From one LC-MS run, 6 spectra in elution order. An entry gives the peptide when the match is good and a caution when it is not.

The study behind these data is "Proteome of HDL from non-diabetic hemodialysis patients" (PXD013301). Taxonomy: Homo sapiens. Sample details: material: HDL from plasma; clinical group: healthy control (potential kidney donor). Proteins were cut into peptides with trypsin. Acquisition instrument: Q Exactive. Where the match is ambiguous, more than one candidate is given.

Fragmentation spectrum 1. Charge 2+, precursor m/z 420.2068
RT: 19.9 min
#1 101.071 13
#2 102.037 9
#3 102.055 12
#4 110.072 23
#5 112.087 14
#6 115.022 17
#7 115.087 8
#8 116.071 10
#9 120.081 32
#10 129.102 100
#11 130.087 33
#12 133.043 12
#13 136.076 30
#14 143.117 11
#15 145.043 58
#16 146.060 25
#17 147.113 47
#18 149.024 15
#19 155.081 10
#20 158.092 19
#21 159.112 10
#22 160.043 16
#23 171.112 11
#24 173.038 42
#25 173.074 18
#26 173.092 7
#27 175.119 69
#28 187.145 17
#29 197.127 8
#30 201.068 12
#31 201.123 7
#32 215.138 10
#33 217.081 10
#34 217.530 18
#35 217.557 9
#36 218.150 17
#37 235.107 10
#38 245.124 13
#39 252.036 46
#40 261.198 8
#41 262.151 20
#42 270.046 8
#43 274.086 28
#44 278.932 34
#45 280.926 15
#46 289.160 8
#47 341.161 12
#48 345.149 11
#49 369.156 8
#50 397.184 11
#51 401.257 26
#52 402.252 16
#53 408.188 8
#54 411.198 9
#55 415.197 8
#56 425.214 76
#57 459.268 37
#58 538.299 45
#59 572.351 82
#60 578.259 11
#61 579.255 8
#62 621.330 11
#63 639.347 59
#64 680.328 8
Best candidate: no confident match
Measured neutral mass: 838.399 Da

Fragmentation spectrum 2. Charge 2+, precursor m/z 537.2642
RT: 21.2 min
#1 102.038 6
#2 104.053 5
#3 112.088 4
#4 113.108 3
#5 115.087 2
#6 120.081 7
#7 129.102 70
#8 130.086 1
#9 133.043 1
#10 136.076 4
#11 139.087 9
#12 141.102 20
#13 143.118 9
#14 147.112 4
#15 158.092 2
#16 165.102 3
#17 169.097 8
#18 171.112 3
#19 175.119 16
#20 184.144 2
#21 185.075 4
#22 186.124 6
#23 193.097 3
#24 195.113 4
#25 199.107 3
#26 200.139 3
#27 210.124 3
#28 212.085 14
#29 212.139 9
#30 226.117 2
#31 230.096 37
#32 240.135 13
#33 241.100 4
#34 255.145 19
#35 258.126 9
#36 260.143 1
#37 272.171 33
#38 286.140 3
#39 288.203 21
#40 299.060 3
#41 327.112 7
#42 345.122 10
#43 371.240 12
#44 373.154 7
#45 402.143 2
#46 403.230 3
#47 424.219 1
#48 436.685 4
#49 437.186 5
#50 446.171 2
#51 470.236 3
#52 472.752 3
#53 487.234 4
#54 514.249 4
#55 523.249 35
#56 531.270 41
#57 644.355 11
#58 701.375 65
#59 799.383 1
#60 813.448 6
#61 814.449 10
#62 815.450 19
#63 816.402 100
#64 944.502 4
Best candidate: unidentified
Measured neutral mass: 1072.514 Da

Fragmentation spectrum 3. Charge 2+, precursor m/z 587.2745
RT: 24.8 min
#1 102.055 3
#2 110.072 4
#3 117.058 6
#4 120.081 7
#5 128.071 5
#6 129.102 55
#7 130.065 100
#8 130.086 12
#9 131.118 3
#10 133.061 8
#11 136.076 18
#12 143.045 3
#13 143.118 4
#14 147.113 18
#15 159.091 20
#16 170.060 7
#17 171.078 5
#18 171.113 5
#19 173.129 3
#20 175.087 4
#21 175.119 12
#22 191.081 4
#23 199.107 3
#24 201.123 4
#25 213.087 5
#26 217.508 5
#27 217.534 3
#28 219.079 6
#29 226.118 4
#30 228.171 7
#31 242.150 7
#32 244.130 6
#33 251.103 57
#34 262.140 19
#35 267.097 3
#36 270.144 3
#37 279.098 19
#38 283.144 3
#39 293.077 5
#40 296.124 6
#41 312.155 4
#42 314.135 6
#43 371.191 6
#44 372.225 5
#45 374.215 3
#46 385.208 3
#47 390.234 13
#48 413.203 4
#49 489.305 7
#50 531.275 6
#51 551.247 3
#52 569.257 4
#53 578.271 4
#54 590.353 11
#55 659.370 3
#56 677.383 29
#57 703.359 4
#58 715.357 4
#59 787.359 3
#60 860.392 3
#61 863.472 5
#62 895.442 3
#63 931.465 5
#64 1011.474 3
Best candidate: DYW[Dioxidation]STVKDK
How sure: fairly high, 90%
Mass error: -0.4 ppm
Share of listed intensity explained: 48%
Species: Homo sapiens
Measured neutral mass: 1172.534 Da
Fragment assignments: 251.103 (a2); 129.102 (y1-18); 677.383 (y6); 159.091 (imm(W)); 262.140 (y2); 279.098 (b2); 136.076 (imm(Y)); 147.113 (y1); 390.234 (y3); 130.086 (y1-17); 590.353 (y5); 489.305 (y4); 244.130 (y2-18); 372.225 (y3-18); 578.271 (prec-18^2); 659.370 (y6-18)

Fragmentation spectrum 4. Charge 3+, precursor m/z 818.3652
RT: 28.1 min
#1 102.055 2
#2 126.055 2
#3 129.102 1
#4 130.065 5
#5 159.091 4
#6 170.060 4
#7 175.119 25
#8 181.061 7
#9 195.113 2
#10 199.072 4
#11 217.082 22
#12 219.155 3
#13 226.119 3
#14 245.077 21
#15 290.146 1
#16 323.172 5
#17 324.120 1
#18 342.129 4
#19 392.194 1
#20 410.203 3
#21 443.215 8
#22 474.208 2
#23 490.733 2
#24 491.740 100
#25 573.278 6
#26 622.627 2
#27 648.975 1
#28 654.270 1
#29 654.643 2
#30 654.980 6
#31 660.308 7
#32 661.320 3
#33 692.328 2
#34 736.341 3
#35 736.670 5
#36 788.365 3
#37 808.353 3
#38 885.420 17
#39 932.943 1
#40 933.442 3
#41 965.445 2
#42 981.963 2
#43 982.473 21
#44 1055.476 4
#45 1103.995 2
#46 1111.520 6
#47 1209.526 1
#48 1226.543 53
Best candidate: no confident match
Measured neutral mass: 2452.074 Da

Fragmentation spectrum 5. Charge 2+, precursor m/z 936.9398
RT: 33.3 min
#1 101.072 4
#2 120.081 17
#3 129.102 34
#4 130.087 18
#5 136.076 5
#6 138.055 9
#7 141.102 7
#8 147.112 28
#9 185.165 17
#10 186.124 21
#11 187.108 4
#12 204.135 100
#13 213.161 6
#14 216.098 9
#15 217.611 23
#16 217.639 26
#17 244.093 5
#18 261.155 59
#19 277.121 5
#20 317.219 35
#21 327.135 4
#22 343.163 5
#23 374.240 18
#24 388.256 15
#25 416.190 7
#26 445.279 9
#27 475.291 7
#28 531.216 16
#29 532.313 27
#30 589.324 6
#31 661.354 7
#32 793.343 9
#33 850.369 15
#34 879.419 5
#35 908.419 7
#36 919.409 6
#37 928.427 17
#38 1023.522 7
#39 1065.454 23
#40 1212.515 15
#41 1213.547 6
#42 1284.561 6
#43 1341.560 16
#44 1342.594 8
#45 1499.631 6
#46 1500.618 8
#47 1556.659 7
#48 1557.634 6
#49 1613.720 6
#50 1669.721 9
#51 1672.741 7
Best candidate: DSGRD[Carbamidomethyl]YVSQFEGSALGK
How sure: very low, 35%
Measured neutral mass: 1871.865 Da
Fragment assignments: 204.135 (y2); 317.219 (y3); 129.102 (y1-18); 147.112 (y1); 532.313 (y6); 1065.454 (b9); 186.124 (y2-18); 130.087 (y1-17); 120.081 (imm(F)); 928.427 (prec-17^2); 1341.560 (b11); 1212.515 (b10); 388.256 (y4); 850.369 (b7); 1669.721 (b15); 216.098 (internal SQ); 1023.522 (y10); 1556.659 (b14); 475.291 (y5); 661.354 (y7); 416.190 (b4); 879.419 (y16^2); 136.076 (imm(Y)); 101.072 (imm(Q)); 187.108 (y2-17)

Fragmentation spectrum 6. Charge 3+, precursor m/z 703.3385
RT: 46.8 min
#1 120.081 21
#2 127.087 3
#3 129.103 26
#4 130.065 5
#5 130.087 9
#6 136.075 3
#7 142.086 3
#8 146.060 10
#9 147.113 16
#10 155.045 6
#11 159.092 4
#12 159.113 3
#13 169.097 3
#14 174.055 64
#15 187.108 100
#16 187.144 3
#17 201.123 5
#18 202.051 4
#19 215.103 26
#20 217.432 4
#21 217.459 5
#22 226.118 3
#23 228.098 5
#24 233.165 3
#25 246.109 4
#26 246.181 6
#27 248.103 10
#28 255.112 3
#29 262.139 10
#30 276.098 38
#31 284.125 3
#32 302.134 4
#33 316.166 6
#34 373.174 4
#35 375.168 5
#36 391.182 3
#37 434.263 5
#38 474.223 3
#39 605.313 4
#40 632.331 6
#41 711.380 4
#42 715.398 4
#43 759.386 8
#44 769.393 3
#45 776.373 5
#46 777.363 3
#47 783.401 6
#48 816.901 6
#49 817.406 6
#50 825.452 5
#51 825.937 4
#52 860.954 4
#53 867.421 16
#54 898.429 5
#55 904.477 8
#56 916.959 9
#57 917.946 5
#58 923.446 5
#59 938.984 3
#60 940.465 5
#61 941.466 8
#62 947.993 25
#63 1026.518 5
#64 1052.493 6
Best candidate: GW[Dioxidation]VTDGFSSLKDYWSTVK
How sure: fairly high, 90%
Mass error: +1.8 ppm
Share of listed intensity explained: 35%
Species: Homo sapiens
Measured neutral mass: 2106.994 Da
Fragment assignments: 276.098 (b2); 129.103 (y1-18); 120.081 (imm(F)); 867.421 (y15^2); 147.113 (y1); 248.103 (a2); 916.959 (y16^2); 130.087 (y1-17); 759.386 (y13^2); 817.406 (y14^2 isotope); 783.401 (y6); 246.181 (y2); 816.901 (y14^2); 375.168 (b3); 434.263 (y4); 1026.518 (y8); 898.429 (y7); 159.092 (imm(W)); 373.174 (internal VTDG); 605.313 (y10-17^2); 136.075 (imm(Y))